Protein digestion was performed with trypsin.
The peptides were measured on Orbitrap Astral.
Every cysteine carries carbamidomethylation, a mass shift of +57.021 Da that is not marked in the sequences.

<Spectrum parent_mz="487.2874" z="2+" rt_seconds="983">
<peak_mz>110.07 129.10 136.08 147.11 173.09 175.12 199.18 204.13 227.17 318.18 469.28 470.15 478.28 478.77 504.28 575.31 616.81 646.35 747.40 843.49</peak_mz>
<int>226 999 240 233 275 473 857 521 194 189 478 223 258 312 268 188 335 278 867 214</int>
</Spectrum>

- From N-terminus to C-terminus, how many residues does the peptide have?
  10 residues.

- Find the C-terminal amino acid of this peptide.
  K, lysine.

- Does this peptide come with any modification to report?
  None.

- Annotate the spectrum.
  m/z 129.10: y1-H2O
m/z 147.11: y1
m/z 173.09: internal TA
m/z 199.18: a2
m/z 204.13: y2
m/z 227.17: b2
m/z 318.18: y3
m/z 478.28: parent-H2O²⁺
m/z 478.77: parent-NH3²⁺
m/z 504.28: y5
m/z 575.31: y6
m/z 646.35: y7
m/z 747.40: y8

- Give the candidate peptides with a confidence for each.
  LLTAASVNGK
Posterior probability: 99%

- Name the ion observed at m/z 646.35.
  m/z 646.35, ion y7, the last 7 residues (AASVNGK), charge 1+.